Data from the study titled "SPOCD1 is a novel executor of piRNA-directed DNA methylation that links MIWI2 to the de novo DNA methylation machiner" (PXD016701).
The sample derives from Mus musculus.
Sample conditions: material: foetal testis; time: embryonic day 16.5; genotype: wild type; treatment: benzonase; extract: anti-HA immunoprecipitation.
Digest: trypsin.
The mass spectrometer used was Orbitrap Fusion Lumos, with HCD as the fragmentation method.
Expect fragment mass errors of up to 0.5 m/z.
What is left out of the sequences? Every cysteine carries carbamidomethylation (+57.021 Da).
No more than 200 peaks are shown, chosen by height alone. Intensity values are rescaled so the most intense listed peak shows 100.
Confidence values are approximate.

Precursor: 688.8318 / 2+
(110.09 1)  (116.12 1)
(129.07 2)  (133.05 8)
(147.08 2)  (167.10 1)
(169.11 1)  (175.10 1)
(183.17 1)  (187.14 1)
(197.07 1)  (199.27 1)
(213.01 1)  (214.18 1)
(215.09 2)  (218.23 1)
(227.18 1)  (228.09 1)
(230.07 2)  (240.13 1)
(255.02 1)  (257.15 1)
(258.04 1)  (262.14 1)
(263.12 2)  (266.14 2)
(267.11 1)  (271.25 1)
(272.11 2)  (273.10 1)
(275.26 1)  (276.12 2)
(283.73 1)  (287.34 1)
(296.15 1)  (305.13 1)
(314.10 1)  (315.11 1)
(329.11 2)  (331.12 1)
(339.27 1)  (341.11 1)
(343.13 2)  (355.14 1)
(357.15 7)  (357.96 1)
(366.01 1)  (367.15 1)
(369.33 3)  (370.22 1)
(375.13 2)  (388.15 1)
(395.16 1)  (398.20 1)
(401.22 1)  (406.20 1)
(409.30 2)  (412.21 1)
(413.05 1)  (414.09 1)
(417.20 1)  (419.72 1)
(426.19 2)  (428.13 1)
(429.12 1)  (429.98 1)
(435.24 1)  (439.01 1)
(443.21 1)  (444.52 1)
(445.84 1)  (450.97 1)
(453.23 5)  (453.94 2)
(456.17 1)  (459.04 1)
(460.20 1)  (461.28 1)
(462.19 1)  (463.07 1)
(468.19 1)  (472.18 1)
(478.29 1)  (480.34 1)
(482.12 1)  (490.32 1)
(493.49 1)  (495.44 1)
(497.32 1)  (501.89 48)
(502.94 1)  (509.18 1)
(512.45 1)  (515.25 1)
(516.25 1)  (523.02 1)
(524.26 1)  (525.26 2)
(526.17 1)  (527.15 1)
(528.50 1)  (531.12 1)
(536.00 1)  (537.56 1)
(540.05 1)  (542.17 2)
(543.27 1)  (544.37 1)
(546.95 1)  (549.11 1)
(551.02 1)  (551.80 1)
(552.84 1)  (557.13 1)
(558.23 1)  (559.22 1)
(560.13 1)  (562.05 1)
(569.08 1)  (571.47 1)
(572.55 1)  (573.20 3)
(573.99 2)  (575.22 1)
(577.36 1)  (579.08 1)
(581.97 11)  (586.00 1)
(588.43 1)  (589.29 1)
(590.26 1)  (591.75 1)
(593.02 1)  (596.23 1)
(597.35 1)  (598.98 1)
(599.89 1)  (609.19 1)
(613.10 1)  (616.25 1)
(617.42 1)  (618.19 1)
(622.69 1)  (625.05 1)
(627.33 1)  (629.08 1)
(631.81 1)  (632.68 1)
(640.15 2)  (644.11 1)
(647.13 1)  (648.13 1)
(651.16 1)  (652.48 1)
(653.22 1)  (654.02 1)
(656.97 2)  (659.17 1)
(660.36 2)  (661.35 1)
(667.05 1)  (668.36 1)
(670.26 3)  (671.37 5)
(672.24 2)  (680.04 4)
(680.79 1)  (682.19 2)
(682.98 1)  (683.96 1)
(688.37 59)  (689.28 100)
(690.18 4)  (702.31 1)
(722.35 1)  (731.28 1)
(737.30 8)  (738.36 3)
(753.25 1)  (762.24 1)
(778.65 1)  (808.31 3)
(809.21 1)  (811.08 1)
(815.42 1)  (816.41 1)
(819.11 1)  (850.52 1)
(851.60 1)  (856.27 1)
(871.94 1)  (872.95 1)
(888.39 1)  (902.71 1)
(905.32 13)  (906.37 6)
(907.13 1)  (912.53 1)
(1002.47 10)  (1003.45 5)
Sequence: LTCPPAPCAHPR
Reliability: 0.99
Other candidates: none in contention
Modified residues: only the fixed ones
Elemental formula: C58H93N19O16S2
Cleavages seen: 7 of 11
Source protein: Kielin/chordin-like protein (Kcp, Q3U492)
Protein positions: 704-715
Order not fixed by the main ion series: L1-T2, A6-A9
Fragment annotation: y1+ at 175.10; a2+ at 187.14; b2+ at 215.09; y2+ at 272.11; b3-H2O+ at 357.15; b3-H2O+ isotope at 357.96; b3+ at 375.13; y3+ at 409.30; y8++ at 453.23; y9++ at 501.89; y10++ at 581.97; y6+ or b7+ at 737.30; y7+ at 808.31; y7+ isotope at 809.21; y8+ at 905.32; y8+ isotope at 906.37; y9+ at 1002.47; y9+ isotope at 1003.45